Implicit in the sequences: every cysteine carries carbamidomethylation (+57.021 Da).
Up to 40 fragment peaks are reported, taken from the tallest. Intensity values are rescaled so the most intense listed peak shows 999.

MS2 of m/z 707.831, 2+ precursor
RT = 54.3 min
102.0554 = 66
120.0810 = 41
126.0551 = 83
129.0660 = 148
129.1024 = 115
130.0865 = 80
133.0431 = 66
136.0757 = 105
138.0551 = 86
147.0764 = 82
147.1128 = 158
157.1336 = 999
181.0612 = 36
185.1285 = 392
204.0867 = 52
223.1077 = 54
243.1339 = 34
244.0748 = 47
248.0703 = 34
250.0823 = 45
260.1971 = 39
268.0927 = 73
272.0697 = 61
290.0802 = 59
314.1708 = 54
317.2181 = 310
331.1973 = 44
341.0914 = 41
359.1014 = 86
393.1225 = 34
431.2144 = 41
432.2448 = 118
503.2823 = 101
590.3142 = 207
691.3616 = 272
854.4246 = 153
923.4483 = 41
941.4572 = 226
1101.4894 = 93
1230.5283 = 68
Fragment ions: 102.0554 [immonium E], 129.1024 [y(1)-H2O], 130.0865 [y(1)-NH3], 133.0431 [immonium C(cam)], 136.0757 [immonium Y], 147.1128 [y(1)], 157.1336 [a(2)], 185.1285 [b(2)], 243.1339 [int. IE], 248.0703 [int. CS], 260.1971 [y(2)], 272.0697 [int. EC-H2O], 290.0802 [int. EC], 314.1708 [b(3)], 317.2181 [y(3)], 432.2448 [y(4)], 503.2823 [y(5)], 590.3142 [y(6)], 691.3616 [y(7)], 854.4246 [y(8)], 923.4483 [y(9)-H2O], 941.4572 [y(9)], 1101.4894 [y(10)], 1230.5283 [y(11)]
Top candidate: AIECSYTSADGLK
Posterior probability: 0.99
Not ruled out: -
Monoisotopic mass: 1413.6446 Da; Intensity explained: 79%; Bonds covered: 11 of 12; Taxon: Mus musculus; Neutral mass: 1413.647 Da; Residues whose order the peaks leave open: A1-I2

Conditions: In terms of species, the sample is from Mus musculus. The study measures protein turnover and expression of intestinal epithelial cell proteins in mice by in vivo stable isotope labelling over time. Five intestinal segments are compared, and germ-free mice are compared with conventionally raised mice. The sample: fraction: SAX fraction pH 11. Proteins were digested with trypsin. Peptide fragmentation: HCD.